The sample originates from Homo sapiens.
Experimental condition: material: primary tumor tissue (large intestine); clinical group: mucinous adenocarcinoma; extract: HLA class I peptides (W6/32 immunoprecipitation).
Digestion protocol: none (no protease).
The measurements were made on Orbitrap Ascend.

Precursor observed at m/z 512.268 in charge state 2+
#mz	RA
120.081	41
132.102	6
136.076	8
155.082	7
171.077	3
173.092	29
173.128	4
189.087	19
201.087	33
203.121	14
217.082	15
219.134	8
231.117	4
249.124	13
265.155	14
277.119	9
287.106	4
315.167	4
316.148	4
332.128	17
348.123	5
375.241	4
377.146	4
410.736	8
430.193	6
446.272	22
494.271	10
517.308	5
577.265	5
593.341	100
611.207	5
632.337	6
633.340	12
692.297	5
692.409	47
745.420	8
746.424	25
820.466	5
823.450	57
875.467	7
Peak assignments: 446.272 y4, 593.341 y5 +F, 692.409 y6 +V, 823.450 y7 +M, 201.087 b2 +AE, 332.128 b3 +M, 173.092 a2, 203.121 int. MV-CO, 231.117 int. MV, 120.081 F immonium
Proposed peptide: AEMVFATRV - 0.99
PTMs: none
Formula: C45H74N12O13S
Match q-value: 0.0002
Source protein: WD repeat-containing protein 81 (WDR81, Q562E7)
Taxon: Homo sapiens
Measured neutral mass: 1022.521 Da
Order taken from the database: A1-E2, A6-V9